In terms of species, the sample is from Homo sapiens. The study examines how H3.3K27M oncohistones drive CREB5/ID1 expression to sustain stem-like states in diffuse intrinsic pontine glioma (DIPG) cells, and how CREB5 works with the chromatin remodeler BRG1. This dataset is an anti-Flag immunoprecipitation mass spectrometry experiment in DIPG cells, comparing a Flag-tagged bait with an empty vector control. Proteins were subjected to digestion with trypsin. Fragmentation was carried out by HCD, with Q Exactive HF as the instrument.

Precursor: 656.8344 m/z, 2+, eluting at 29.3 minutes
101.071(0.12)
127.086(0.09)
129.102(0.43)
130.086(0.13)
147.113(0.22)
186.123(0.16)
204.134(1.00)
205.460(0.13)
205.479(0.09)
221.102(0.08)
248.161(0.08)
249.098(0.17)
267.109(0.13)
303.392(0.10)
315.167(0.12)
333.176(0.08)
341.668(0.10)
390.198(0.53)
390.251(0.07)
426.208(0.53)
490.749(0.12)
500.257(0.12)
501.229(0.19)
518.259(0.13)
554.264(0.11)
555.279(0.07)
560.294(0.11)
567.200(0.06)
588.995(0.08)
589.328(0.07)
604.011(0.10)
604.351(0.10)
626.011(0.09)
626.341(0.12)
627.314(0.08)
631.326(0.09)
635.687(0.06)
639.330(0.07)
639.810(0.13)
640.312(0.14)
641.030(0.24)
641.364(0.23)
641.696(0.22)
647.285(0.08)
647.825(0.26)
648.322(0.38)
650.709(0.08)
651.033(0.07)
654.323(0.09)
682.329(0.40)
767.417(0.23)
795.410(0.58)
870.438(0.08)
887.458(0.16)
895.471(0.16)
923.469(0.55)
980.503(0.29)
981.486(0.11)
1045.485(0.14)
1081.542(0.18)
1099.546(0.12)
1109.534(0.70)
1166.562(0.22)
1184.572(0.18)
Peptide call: (cam)-RPDQQLQGEGK (90%)
Chemical formula: C53H89N19O20; Mass error: +0.9 ppm; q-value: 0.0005; From protein: SERPINE1 mRNA-binding protein 1 (SERBP1, Q8NC51); Position in protein: 112-122; Observed mass: 1311.654 Da; Residues whose order the peaks leave open: P2-D3
Assignments: y(2) at 204.134, b(9) at 1109.534, b(6) at 795.410, b(7) at 923.469, y(4) at 390.198, b(3) at 426.208, y(1)-H2O at 129.102, b(5) at 682.329, parent-NH3++ at 648.322, b(8) at 980.503, parent-H2O++ at 647.825, a(6) at 767.417, y(1) at 147.113, b(10) at 1166.562, y(5)-NH3 at 501.229, a(9) at 1081.542, y(2)-H2O at 186.123, a(7) at 895.471, y(8) at 887.458, y(5) at 518.259, y(1)-NH3 at 130.086, b(8)++ at 490.749, y(10) at 1099.546, y(3)-H2O at 315.167, imm. Q at 101.071, b(4) at 554.264, b(5)++ at 341.668, y(8)-NH3 at 870.438, y(3) at 333.176